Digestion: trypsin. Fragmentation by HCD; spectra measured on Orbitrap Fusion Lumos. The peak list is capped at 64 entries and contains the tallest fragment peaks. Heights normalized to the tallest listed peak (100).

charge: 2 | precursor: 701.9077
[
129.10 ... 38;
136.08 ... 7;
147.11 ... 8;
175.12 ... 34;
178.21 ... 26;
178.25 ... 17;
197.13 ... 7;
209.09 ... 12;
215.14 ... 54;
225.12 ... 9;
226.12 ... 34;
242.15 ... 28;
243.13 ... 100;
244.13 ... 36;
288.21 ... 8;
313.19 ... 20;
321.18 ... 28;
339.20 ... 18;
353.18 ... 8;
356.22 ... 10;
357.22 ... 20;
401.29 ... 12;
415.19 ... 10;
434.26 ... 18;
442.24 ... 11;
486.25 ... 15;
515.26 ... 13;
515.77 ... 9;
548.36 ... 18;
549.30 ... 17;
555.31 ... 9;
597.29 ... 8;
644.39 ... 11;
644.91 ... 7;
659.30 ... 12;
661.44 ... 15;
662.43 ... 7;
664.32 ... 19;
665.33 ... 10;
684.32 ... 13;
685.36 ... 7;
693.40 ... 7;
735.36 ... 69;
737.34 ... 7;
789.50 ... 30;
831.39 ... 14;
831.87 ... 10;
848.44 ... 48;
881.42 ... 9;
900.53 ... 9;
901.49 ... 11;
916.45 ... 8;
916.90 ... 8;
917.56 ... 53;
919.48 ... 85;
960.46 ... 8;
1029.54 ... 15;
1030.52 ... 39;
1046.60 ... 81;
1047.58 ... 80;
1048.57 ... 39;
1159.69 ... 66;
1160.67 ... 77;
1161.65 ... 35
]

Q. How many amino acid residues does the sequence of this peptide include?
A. 11 residues in total.

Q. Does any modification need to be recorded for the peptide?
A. No, none to report.

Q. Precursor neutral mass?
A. Computed: 1401.801 Da. Method: (m/z − 1.00728) × 2.

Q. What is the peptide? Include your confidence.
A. DKLEQQLFLIR
Assignment confidence: firm, 99%

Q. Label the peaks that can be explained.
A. 175.12 y1 | 226.12 b2-H2O | 244.13 b2 | 288.21 y2 | 339.20 b3-H2O | 357.22 b3 | 401.29 y3 | 486.25 b4 | 548.36 y4 | 549.30 b9-H2O²⁺ | 597.29 b5-NH3 | 644.39 y10²⁺ | 661.44 y5 | 693.40 prec-NH3²⁺ | 789.50 y6 | 900.53 y7-NH3 | 917.56 y7 | 1046.60 y8 | 1159.69 y9
Probably mixed in: LEIQAIADDISSK, charge 2, m/z 701.88; its peaks: 147.11 y1 | 243.13 b2 | 321.18 y3 | 356.22 b3 | 434.26 y4 | 555.31 b5 | 664.32 y6 | 735.36 y7 | 848.44 y8